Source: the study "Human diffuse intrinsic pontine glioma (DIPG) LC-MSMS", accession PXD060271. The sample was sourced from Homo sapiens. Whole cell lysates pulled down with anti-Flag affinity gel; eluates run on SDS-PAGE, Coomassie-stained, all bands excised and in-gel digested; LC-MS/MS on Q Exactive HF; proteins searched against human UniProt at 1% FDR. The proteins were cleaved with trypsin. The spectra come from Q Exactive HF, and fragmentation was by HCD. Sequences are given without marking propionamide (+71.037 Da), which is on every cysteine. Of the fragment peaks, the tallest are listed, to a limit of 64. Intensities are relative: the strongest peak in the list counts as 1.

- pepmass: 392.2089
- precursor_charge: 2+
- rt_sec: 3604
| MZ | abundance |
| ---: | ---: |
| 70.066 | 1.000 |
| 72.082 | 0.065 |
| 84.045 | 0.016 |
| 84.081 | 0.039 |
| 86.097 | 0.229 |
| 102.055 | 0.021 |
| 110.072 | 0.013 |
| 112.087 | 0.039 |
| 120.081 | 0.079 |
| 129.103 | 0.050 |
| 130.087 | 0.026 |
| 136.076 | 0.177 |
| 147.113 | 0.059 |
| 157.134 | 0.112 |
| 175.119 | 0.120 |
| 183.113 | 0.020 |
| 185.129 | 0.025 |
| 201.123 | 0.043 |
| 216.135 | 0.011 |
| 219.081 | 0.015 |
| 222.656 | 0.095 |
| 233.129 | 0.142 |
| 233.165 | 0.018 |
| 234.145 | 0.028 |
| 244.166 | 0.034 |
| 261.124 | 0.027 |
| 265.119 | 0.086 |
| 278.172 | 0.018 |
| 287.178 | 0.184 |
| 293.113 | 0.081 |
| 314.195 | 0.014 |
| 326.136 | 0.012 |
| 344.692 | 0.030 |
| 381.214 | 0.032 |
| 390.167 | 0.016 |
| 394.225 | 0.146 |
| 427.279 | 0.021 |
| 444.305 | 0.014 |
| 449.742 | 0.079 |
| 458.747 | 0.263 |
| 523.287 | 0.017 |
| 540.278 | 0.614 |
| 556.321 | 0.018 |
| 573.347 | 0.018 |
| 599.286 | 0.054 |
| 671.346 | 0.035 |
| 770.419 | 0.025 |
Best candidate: ALSMFSK [0.95]
Modified residues: none; Elemental formula: C35H58N8O10S; Mass error: +4.6 ppm; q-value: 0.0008
Assignments: 147.113 (y1), 234.145 (y2), 381.214 (y3), 599.286 (y5), 185.129 (b2), 129.103 (y1-H2O), 130.087 (y1-NH3), 216.135 (y2-H2O), 157.134 (a2), 244.166 (a3), 84.081 (immonium K-NH3), 86.097 (immonium L/I), 120.081 (immonium F)